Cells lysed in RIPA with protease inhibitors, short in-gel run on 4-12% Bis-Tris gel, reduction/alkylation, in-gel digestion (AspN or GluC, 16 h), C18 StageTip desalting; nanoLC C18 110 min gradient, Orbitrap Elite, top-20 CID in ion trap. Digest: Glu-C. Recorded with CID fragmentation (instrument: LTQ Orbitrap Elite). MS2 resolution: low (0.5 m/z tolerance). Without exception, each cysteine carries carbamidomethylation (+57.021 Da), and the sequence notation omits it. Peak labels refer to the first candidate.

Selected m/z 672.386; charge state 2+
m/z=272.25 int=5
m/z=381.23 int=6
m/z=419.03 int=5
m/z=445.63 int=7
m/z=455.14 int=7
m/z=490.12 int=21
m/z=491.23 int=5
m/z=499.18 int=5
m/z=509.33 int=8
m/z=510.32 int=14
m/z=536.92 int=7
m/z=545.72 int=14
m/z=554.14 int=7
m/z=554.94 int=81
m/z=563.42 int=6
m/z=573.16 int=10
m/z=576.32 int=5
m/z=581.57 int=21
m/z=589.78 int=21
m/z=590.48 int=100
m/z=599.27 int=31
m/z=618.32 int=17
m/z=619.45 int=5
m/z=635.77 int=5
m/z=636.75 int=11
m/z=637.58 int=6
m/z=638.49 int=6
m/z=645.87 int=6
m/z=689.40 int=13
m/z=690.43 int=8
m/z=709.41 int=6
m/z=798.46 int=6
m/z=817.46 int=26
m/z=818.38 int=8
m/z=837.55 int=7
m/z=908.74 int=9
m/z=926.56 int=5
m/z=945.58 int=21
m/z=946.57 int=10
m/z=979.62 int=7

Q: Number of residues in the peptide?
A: Peptide length = 13 residues.

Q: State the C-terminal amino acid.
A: Residue: glutamate (E).

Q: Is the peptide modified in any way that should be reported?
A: No modification to report.

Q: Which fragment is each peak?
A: 490.12 [y5] | 618.32 [y6] | 689.40 [y7] | 817.46 [y8] | 945.58 [y9] | 573.16 [y11++] | 381.23 [b4-H2O] | 509.33 [b5-H2O] | 510.32 [b5-NH3] | 638.49 [b6-NH3] | 709.41 [b7-NH3] | 837.55 [b8-NH3] | 979.62 [b10-NH3] | 599.27 [b12++ or y12-H2O++] | 491.23 [y5 isotope] | 619.45 [y6 isotope] | 818.38 [y8 isotope] | 946.57 [y9 isotope]

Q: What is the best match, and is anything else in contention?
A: QAAKKKAKAAEAE, 0.99

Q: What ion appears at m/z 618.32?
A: The ion y6 accounts for m/z 618.32: the last 6 residues (KAAEAE), charge 1+.